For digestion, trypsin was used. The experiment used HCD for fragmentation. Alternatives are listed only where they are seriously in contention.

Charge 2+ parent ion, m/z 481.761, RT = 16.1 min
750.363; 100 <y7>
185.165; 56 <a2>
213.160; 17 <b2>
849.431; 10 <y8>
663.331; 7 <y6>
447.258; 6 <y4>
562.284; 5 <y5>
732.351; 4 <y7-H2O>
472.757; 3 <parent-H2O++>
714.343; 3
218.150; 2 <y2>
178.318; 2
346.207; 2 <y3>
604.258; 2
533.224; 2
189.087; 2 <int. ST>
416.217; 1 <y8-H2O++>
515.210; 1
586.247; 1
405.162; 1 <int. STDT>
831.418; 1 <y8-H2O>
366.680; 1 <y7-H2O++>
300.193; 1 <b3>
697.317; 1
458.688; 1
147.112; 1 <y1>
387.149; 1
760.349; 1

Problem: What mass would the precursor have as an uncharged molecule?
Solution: Evaluating 2 × (m/z − 1.00728) gives 961.507 Da.

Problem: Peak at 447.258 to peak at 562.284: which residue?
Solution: Gap 115.026: aspartate (D), residue mass 115.027.

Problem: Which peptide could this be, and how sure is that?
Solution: LVSTDTQAK (prob. 99%)

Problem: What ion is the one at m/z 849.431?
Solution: m/z 849.431 is identified as y8, representing the last 8 residues (VSTDTQAK), charge 1+.